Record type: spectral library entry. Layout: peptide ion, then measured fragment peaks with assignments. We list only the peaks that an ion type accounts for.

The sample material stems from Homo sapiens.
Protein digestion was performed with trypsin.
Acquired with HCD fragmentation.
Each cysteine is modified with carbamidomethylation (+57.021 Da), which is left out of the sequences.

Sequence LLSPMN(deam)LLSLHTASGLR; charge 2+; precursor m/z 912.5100
175.121, 5 <y1>
199.181, 11 <a2>
227.176, 8 <b2>
229.101, 6 <int. PM>
314.210, 7 <b3>
457.211, 5 <int. PMN(deam)L>
604.343, 10 <y6>
641.868, 14 <y12++>
707.378, 10 <y13++>
741.399, 24 <y7>
755.906, 65 <y14++>
756.410, 100 <y14++ 13C>
790.418, 11 <y15-H2O++>
799.427, 45 <y15++>
854.487, 9 <y8>
941.517, 34 <y9>
1054.602, 46 <y10>
1282.720, 26 <y12>
1510.792, 9 <y14>
Conf.: 0.99

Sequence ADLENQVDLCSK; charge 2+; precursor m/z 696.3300
101.072, 42 <Imm-Q>
102.055, 22 <Imm-E>
129.102, 100 <y1-H2O>
130.086, 30 <y1-NH3>
133.042, 12 <Imm-C(cam)>
147.113, 59 <y1>
159.076, 14 <a2>
187.071, 29 <b2>
234.144, 40 <y2>
272.162, 9 <a3>
300.156, 57 <b3>
361.186, 33 <y6++>
394.175, 60 <y3>
429.197, 7 <b4>
457.202, 8 <int. NQVD>
507.262, 52 <y4>
543.247, 9 <b5>
622.285, 94 <y5>
721.355, 93 <y6>
831.400, 7 <y7-H2O>
832.383, 29 <y7-NH3>
849.406, 31 <y7>
946.420, 10 <y8-NH3>
963.456, 84 <y8>
1074.479, 11 <y9-H2O>
1092.495, 36 <y9>
Conf.: 0.99

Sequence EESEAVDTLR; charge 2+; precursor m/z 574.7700
102.055, 40 <a1>
112.087, 3 <Imm-R-NH3>
158.092, 10 <y1-NH3>
171.113, 3 <int. AV>
175.119, 41 <y1>
189.087, 15 <int. ES-CO>
199.071, 34 <int. ES-H2O>
215.139, 8 <int. TL>
217.081, 43 <int. ES>
231.097, 59 <a2>
241.081, 35 <b2-H2O>
259.092, 20 <b2>
270.107, 3 <int. SEA-H2O>
271.177, 3 <y2-NH3>
288.118, 26 <int. SEA>
288.203, 4 <y2>
328.113, 19 <b3-H2O>
389.249, 46 <y3>
457.156, 14 <b4-H2O>
504.277, 83 <y4>
528.193, 3 <b5-H2O>
603.345, 77 <y5>
674.382, 100 <y6>
785.408, 13 <y7-H2O>
803.424, 26 <y7>
890.455, 84 <y8>
Conf.: 0.90

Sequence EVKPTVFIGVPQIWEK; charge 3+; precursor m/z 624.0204
101.072, 2 <Imm-Q>
102.055, 2 <a1>
120.081, 42 <Imm-F>
129.102, 18 <y1-H2O>
130.086, 5 <y1-NH3>
147.113, 8 <y1>
159.091, 3 <Imm-W>
171.113, 4 <int. IG>
181.097, 3 <int. PT-H2O>
198.124, 3 <int. PQ-CO>
199.107, 2 <int. PT>
201.123, 6 <a2>
226.118, 26 <int. PQ>
229.119, 2 <b2>
233.165, 7 <int. FI-CO>
258.144, 4 <y2-H2O>
261.159, 3 <int. FI>
276.154, 5 <y2>
280.165, 3 <int. PTV-H2O>
298.176, 5 <int. PTV>
300.170, 2 <int. IW>
316.130, 2 <int. WE>
318.181, 3 <int. FIG>
339.203, 21 <b3-H2O>
392.209, 3 <y6-NH3++>
400.718, 39 <y6++>
417.250, 2 <int. VFIG>
426.271, 4 <int. VKPT>
429.215, 2 <int. IWE>
438.272, 2 <int. VPQI>
445.246, 7 <int. PTVF>
462.234, 21 <y3>
477.277, 2 <b9-H2O++>
525.281, 8 <int. PQIW>
537.304, 2 <b5-H2O>
575.317, 16 <y4>
615.348, 2 <int. PTVFIG>
636.374, 10 <b6-H2O>
654.386, 7 <b6>
685.370, 2 <y5-H2O>
686.353, 2 <y5-NH3>
703.374, 5 <y5>
782.415, 2 <y6-H2O>
783.438, 20 <b7-H2O>
800.429, 100 <y6>
896.525, 2 <b8-H2O>
899.496, 4 <y7>
935.532, 2 <p++>
953.541, 7 <b9-H2O>
956.518, 22 <y8>
971.555, 13 <b9>
1069.592, 2 <y9>
1070.619, 3 <b10>
Conf.: 0.99